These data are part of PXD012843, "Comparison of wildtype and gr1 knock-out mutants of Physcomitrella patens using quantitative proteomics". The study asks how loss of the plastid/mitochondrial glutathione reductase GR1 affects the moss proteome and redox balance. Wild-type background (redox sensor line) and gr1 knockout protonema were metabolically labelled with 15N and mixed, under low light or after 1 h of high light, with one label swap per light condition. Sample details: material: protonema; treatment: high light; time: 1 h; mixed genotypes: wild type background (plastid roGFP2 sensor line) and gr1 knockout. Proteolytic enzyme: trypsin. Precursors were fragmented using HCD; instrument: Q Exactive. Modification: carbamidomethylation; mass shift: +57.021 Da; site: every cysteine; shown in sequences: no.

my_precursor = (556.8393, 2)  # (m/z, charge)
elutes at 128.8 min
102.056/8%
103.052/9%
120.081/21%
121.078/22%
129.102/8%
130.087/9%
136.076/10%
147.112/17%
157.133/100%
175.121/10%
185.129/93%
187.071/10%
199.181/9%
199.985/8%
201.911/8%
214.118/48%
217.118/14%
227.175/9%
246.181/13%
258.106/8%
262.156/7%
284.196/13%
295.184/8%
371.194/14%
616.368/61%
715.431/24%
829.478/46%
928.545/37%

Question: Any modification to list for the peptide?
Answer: None to report.

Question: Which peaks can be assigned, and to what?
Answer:
  147.112 y1 +K
  246.181 y2 +V
  616.368 y6
  715.431 y7 +V
  829.478 y8 +N
  928.545 y9 +V
  185.129 b2 +AL
  284.196 b3 +V
  129.102 y1-18
  130.087 y1-17
  157.133 a2
  214.118 int(VN)
  258.106 int(GAE)
  371.194 int(GAEL)
  102.056 imm E

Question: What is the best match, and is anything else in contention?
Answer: ALVNVGAELVK (99%)

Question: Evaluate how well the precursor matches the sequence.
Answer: The calculated value is m/z 556.8373, and the resulting error is +3.5 ppm.

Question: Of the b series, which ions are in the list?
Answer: b2 and b3.